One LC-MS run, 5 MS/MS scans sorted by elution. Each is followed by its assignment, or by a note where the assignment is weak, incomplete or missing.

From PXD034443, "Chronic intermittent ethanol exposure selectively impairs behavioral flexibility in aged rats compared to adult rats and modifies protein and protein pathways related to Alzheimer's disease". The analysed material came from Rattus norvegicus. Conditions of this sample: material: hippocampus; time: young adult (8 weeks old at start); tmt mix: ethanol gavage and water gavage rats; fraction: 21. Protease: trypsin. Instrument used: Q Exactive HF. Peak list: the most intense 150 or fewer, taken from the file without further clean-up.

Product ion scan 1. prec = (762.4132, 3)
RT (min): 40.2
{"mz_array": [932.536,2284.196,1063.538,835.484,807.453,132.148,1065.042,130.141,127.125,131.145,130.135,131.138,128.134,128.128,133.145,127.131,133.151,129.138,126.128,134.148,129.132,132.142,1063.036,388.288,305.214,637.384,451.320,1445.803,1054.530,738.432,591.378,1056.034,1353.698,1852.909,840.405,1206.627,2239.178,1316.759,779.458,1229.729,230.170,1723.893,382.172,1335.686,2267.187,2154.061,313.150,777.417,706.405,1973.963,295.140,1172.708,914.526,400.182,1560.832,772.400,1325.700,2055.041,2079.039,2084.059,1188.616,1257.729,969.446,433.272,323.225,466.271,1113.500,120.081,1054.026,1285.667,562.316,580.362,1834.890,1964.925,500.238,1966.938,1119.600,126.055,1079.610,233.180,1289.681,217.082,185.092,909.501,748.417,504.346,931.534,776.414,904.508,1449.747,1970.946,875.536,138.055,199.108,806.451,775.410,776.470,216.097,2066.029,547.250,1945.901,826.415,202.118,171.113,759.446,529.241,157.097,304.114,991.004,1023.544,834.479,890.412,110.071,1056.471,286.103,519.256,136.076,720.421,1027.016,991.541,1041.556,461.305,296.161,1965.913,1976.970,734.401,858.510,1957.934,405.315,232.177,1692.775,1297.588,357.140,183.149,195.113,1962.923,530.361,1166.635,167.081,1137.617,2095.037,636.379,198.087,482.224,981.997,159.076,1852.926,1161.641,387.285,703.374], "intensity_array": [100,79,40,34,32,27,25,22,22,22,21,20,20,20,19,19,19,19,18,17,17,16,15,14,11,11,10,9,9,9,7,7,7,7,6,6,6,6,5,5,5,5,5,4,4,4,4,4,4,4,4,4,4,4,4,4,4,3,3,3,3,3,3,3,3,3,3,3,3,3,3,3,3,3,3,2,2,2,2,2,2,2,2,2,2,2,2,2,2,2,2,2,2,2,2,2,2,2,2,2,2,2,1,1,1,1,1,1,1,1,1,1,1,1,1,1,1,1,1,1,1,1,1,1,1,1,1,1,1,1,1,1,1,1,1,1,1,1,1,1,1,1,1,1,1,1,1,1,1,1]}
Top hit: TDSAK(tmtpro)PSQSFPPTGEK(tmtpro) (secure, 99%)
Backbone bonds with an ion: 13 of 15
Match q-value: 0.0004
Peak labels:
y(6)	932.536
y(5)	835.484
b(5)	807.453
tag reporter	132.148
tag reporter	130.141
tag reporter	127.125
tag reporter	131.145
tag reporter	130.135
tag reporter	131.138
tag reporter	128.134
tag reporter	128.128
tag reporter	133.145
tag reporter	127.131
tag reporter	133.151
tag reporter	129.138
tag reporter	126.128
tag reporter	134.148
tag reporter	129.132
tag reporter	132.142
cleaved tag	305.214
y(3)	637.384
y(1)	451.320
y(4)	738.432
int SAK(tmtpro)	591.378
b(10)	1353.698
b(9)	1206.627
a(5)	779.458
b(10)-H2O	1335.686
int PSQ	313.150
int DSAK(tmtpro)	706.405
int PSQ-H2O	295.140
y(6)-H2O	914.526
int PSQS	400.182
a(10)	1325.700
b(9)-H2O	1188.616
immonium F	120.081
y(2)	580.362
b(8)	1119.600
y(7)	1079.610
b(2)	217.082
b(6)	904.508
int PSQSF	547.250
b(3)	304.114
b(3)-H2O	286.103
y(4)-H2O	720.421
b(7)	991.541
int PPT	296.161
b(4)-H2O	357.140
y(8)	1166.635
int PPTGE	482.224

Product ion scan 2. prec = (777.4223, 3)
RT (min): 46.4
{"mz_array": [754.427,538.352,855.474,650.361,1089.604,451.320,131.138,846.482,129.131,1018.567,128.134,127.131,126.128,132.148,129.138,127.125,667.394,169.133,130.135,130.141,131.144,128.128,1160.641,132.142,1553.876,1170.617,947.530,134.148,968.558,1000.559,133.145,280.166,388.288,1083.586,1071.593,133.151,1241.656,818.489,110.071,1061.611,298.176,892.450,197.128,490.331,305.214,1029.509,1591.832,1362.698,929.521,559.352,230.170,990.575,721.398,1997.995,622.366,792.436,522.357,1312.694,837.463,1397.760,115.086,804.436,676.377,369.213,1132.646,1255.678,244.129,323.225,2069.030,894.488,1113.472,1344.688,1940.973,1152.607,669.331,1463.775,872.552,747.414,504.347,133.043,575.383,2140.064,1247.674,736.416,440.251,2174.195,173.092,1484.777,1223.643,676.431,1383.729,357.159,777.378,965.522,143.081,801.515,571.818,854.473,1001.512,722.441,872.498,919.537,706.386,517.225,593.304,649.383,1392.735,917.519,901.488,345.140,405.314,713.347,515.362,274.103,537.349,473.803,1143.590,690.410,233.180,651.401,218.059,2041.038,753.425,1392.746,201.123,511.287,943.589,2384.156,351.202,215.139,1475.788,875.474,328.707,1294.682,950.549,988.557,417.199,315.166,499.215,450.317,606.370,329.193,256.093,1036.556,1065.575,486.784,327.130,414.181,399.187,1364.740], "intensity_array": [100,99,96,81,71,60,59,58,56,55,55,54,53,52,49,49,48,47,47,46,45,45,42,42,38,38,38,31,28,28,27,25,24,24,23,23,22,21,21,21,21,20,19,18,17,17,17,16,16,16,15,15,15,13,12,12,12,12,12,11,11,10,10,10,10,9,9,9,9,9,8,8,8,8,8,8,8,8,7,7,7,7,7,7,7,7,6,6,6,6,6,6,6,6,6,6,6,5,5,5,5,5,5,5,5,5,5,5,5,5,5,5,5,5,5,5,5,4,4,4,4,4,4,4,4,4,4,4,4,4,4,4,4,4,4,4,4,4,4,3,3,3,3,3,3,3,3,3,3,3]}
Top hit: K(tmtpro)GC(cam)PVTAAASDLTSESK(tmtpro) (secure, 98%)
Backbone bonds with an ion: 15 of 16
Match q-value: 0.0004
Peak labels:
y(4)	754.427
y(2)	538.352
y(5)	855.474
b(3)	650.361
b(8)	1089.604
y(1)	451.320
tag reporter	131.138
b(5)	846.482
tag reporter	129.131
b(7)	1018.567
tag reporter	128.134
tag reporter	127.131
tag reporter	126.128
tag reporter	132.148
tag reporter	129.138
tag reporter	127.125
y(3)	667.394
int PV-CO	169.133
tag reporter	130.135
tag reporter	130.141
tag reporter	131.144
tag reporter	128.128
b(9)	1160.641
tag reporter	132.142
y(8)	1170.617
b(6)	947.530
tag reporter	134.148
y(6)	968.558
b(7)-H2O	1000.559
tag reporter	133.145
int PVT-H2O	280.166
y(7)	1083.586
b(8)-H2O	1071.593
tag reporter	133.151
y(9)	1241.656
a(5)	818.489
a(8)	1061.611
int PVT	298.176
int PV	197.128
b(2)	490.331
cleaved tag	305.214
b(11)	1362.698
b(6)-H2O	929.521
a(7)	990.575
a(3)	622.366
y(10)	1312.694
y(5)-H2O	837.463
int AA-CO	115.086
int PVTA	369.213
a(9)	1132.646
int TAA	244.129
b(11)-H2O	1344.688
y(8)-H2O	1152.607
b(4)	747.414
immonium C(cam)	133.043
b(10)	1247.674
y(4)-H2O	736.416
int PVTAA	440.251
int TA	173.092
y(12)	1484.777
y(9)-H2O	1223.643
y(11)	1383.729
int C(cam)PV	357.159
int AA	143.081
b(9)-H2O^2+	571.818
a(6)	919.537
y(3)-H2O	649.383
int AASD	345.140
a(1)	405.314
int ASD	274.103
int GC(cam)	218.059
int VT	201.123
int PVTAAA	511.287
int LT	215.139
b(12)	1475.788
y(10)-H2O	1294.682
y(6)-H2O	950.549
int SDLT	417.199
int TAAA	315.166
int ASD-H2O	256.093
y(7)-H2O	1065.575
int GC(cam)PV	414.181

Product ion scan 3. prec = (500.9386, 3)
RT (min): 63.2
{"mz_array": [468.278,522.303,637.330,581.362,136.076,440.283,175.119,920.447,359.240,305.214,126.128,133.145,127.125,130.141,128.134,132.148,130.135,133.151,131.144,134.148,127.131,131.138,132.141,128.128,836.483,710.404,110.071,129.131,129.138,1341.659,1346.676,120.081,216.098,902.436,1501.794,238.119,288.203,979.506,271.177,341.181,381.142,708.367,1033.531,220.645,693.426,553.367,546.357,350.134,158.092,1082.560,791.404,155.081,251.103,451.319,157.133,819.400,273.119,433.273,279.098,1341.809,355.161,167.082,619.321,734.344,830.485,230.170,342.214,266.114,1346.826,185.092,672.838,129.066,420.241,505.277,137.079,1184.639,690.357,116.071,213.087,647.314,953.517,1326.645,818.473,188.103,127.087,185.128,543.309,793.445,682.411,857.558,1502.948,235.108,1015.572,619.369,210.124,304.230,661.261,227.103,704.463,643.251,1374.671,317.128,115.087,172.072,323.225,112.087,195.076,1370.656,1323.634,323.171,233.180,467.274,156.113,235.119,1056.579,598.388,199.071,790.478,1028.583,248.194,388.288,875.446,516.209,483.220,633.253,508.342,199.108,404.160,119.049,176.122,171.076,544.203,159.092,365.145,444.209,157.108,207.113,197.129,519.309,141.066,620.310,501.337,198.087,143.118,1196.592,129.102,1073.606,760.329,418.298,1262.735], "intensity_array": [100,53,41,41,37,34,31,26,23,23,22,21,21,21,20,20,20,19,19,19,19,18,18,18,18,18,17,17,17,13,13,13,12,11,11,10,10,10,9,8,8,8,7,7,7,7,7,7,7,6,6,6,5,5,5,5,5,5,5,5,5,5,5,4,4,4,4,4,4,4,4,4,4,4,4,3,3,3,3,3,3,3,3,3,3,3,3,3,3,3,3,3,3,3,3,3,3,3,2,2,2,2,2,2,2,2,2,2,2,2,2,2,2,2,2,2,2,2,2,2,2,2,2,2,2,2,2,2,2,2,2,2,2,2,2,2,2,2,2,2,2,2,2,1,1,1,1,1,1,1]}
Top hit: (tmtpro)-YLET(-h2o)ADYAIR (probable, 90%)
Backbone bonds with an ion: 9 of 9
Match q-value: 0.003
Peak labels:
b(1)	468.278
y(4)	522.303
y(5)	637.330
b(2)	581.362
immonium Y	136.076
a(1)	440.283
y(1)	175.119
y(8)	920.447
y(3)	359.240
cleaved tag	305.214
tag reporter	126.128
tag reporter	133.145
tag reporter	127.125
tag reporter	130.141
tag reporter	128.134
tag reporter	132.148
tag reporter	130.135
tag reporter	133.151
tag reporter	131.144
tag reporter	134.148
tag reporter	127.131
tag reporter	131.138
tag reporter	132.141
tag reporter	128.128
b(3)	710.404
tag reporter	129.131
tag reporter	129.138
y(8)-H2O	902.436
y(2)	288.203
b(6)	979.506
y(2)-NH3	271.177
y(6)	708.367
y(9)	1033.531
a(2)	553.367
int ADY	350.134
y(1)-NH3	158.092
y(7)	791.404
int T(-h2o)A	155.081
int DY-CO	251.103
int AI-CO	157.133
int DY	279.098
y(5)-H2O	619.321
y(3)-NH3	342.214
int ET(-h2o)-CO	185.092
y(4)-NH3	505.277
immonium Y isotope	137.079
y(6)-H2O	690.357
int ET(-h2o)	213.087
int T(-h2o)A-CO	127.087
int AI	185.128
b(4)	793.445
a(3)	682.411
int YA	235.108
immonium R-NH3	112.087
int ET(-h2o)-H2O	195.076
y(1) isotope	176.122
y(1)-H2O	157.108
int YA-CO	207.113

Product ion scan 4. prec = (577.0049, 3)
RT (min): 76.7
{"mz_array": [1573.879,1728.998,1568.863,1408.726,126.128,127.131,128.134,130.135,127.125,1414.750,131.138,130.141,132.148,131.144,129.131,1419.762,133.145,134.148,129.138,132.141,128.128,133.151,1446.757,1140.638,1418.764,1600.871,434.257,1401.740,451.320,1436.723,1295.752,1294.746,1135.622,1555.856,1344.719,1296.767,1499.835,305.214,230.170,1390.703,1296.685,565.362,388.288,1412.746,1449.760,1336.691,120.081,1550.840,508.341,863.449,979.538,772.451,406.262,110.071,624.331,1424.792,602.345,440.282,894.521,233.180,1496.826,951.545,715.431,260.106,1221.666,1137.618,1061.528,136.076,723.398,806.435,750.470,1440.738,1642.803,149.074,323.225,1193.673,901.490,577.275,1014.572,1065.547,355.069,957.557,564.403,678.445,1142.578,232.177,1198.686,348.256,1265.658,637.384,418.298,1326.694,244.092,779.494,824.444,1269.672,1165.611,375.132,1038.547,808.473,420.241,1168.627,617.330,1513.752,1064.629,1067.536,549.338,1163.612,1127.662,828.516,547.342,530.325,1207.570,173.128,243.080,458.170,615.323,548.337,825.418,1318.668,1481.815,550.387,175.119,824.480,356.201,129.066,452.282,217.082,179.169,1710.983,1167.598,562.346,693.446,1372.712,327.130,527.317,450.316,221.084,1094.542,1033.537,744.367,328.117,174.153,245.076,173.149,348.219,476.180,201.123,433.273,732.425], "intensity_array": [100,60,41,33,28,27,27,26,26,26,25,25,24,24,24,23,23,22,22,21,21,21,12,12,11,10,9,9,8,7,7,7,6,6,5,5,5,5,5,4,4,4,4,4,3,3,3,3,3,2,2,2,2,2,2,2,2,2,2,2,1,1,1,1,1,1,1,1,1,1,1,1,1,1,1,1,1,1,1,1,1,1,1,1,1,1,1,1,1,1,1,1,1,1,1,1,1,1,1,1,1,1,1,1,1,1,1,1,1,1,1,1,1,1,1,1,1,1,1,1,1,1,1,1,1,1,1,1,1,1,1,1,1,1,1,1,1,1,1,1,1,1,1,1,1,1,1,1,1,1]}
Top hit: (tmtpro)-EPALLELEGK(tmtpro) with a sodium ion in place of a proton (+21.982 Da); the site is not settled (uncertain, 40%)
Peak labels:
p	1728.998
tag reporter	126.128
tag reporter	127.131
tag reporter	128.134
tag reporter	130.135
tag reporter	127.125
tag reporter	131.138
tag reporter	130.141
tag reporter	132.148
tag reporter	131.144
tag reporter	129.131
tag reporter	133.145
tag reporter	134.148
tag reporter	129.138
tag reporter	132.141
tag reporter	128.128
tag reporter	133.151
b(1)	434.257
y(1)	451.320
y(9)	1295.752
cleaved tag	305.214
y(2)	508.341
b(6)	979.538
a(1)	406.262
b(3)	602.345
a(6)	951.545
b(4)	715.431
b(8)	1221.666
y(4)	750.470
a(8)	1193.673
y(5)	901.490
y(6)	1014.572
y(8)	1198.686
y(3)	637.384
y(7)	1127.662
b(5)	828.516

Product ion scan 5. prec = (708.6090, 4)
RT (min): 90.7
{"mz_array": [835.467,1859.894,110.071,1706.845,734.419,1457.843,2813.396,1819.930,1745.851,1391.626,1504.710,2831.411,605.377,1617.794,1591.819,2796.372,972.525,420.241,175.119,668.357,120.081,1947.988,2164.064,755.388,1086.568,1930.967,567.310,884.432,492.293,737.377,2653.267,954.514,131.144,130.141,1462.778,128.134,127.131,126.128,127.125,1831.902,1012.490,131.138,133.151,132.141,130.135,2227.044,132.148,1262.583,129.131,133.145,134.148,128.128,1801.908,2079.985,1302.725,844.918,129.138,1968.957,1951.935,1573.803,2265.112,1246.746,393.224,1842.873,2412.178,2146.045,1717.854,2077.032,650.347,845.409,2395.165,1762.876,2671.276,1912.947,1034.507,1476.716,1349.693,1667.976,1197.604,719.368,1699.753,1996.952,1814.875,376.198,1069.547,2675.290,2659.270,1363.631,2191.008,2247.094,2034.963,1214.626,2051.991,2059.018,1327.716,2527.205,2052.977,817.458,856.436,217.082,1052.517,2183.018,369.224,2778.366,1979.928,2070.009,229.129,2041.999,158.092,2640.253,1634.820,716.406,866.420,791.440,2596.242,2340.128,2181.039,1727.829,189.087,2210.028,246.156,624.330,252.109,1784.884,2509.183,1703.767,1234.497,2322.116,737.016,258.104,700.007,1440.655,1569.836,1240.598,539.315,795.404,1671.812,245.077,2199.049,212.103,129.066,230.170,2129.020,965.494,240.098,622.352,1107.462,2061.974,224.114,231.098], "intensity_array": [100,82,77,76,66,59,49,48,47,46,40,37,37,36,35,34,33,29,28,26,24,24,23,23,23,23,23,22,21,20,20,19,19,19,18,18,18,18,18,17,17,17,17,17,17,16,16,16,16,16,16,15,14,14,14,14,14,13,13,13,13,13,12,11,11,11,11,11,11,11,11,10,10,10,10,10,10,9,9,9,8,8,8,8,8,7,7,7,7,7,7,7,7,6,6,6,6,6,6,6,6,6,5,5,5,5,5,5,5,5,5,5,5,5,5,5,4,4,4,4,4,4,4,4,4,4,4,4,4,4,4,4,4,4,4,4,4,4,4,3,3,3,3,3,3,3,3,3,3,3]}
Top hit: (tmtpro)-DFTSEQIDEILQNHTEIVFAR plus a sodium ion in place of a proton (+21.982 Da), site not determined (probable, 90%)
Peak labels:
y(7)	835.467
b(13)	1859.894
immonium H	110.071
y(14)	1706.845
y(6)	734.419
y(15)	1819.930
b(12)	1745.851
b(9)	1391.626
b(10)	1504.710
p	2831.411
y(5)	605.377
b(11)	1617.794
y(13)	1591.819
y(8)	972.525
b(1)	420.241
y(1)	175.119
b(3)	668.357
immonium F	120.081
y(16)	1947.988
y(18)	2164.064
b(4)	755.388
y(9)	1086.568
y(16)-NH3	1930.967
b(2)	567.310
b(5)	884.432
y(4)	492.293
b(4)-H2O	737.377
y(8)-H2O	954.514
tag reporter	131.144
tag reporter	130.141
tag reporter	128.134
tag reporter	127.131
tag reporter	126.128
tag reporter	127.125
a(13)	1831.902
b(6)	1012.490
tag reporter	131.138
tag reporter	133.151
tag reporter	132.141
tag reporter	130.135
b(16)	2227.044
tag reporter	132.148
tag reporter	129.131
tag reporter	133.145
tag reporter	134.148
tag reporter	128.128
y(15)-H2O	1801.908
b(15)-H2O	2079.985
y(14)-H2O^2+	844.918
tag reporter	129.138
a(14)	1968.957
y(13)-H2O	1573.803
y(19)	2265.112
y(3)	393.224
b(13)-NH3	1842.873
y(20)	2412.178
y(18)-H2O	2146.045
a(12)	1717.854
y(17)	2077.032
b(3)-H2O	650.347
y(14)-NH3^2+	845.409
y(20)-NH3	2395.165
a(10)	1476.716
y(10)-NH3	1197.604
b(14)	1996.952
y(3)-NH3	376.198
y(9)-NH3	1069.547
a(9)	1363.631
y(19)-H2O	2247.094
y(10)	1214.626
y(17)-H2O	2059.018
y(11)	1327.716
y(7)-H2O	817.458
a(5)	856.436
int SE	217.082
b(14)-NH3	1979.928
y(2)-NH3	229.129
y(1)-NH3	158.092
b(20)-NH3	2640.253
y(6)-H2O	716.406
b(5)-H2O	866.420
b(17)	2340.128
b(12)-H2O	1727.829
int TS	189.087
b(16)-NH3	2210.028
y(2)	246.156
int NH	252.109
b(17)-H2O	2322.116
b(8)	1240.598
a(2)	539.315
a(16)	2199.049
y(16)-H2O^2+	965.494
int NH-CO	224.114
int TE	231.098